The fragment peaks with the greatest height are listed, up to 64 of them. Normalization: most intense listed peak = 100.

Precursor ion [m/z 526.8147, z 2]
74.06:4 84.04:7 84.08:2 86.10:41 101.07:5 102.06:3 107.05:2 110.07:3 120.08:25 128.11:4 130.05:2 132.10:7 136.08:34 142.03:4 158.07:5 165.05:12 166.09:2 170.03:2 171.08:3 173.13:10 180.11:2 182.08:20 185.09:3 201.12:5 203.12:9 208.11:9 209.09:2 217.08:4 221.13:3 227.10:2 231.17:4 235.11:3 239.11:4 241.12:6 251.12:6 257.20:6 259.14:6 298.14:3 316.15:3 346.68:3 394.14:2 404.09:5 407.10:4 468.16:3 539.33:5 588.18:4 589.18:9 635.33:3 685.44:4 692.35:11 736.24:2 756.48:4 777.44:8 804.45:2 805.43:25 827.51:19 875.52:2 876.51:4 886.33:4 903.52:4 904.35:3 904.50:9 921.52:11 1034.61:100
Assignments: y1 132.10, y2 231.17, y6 685.44, y7 756.48, y8 827.51, b9 921.52, b2-H2O 208.11, b2-NH3 209.09, b6-NH3 635.33, b7-NH3 692.35, b7-NH3²⁺ 346.68, b8-H2O 804.45, b8-NH3 805.43, b9-H2O 903.52, b9-NH3 904.50, a1 101.07, immonium Q-NH3 84.04, immonium L/I 86.10
Best candidate: QPAAQRGLVL 99%
PTMs: none | Formula: C46H81N15O13 | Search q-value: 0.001 | Source protein: Ribonucleases P/MRP protein subunit POP1 (POP1, Q99575) | Residues: 997-1006 | Organism: Homo sapiens

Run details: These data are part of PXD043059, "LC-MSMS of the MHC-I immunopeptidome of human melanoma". This one is from Homo sapiens. Undigested sample; no protease applied. What were the spectra measured on? orbitrap.